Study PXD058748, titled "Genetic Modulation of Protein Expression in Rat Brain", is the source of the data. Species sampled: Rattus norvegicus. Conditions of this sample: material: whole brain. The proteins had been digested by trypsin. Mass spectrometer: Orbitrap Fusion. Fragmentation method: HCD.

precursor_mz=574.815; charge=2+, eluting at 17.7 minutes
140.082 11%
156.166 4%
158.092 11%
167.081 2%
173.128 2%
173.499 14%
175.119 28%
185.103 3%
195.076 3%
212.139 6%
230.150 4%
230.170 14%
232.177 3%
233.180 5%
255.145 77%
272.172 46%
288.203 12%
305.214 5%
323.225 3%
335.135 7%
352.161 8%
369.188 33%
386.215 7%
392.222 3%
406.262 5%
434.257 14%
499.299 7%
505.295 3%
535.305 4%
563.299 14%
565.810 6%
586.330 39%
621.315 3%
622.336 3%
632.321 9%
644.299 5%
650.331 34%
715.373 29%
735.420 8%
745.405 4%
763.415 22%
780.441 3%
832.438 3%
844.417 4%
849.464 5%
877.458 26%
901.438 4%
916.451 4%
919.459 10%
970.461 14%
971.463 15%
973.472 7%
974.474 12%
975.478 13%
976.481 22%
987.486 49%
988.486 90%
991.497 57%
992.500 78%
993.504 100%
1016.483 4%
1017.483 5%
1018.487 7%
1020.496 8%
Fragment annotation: 175.119 (y1 +R); 272.172 (y2 +P); 386.215 (y3 +N); 499.299 (y4 +L); 586.330 (y5 +S); 715.373 (y6 +E); 434.257 (b1 +[TMTpro]-E); 563.299 (b2 +E); 650.331 (b3 +S); 763.415 (b4 +L); 877.458 (b5 +N); 158.092 (y1-NH3); 255.145 (y2-NH3); 369.188 (y3-NH3); 632.321 (b3-H2O); 745.405 (b4-H2O); 406.262 (a1); 535.305 (a2); 622.336 (a3); 735.420 (a4); 849.464 (a5); 565.810 (parent-H2O²⁺); 305.214 (tag ion)
Peptide: [TMTpro]-EESLNPR (99%)
Mods: a TMTpro tag on the N-terminus; Molecular formula: C42[13C]7H82N12[15N]2O17; Intensity explained: 41%; From protein: Phosphatidylinositol 3,4,5-trisphosphate 5-phosphatase 2 (Inppl1, Q9WVR3); Taxon: Rattus norvegicus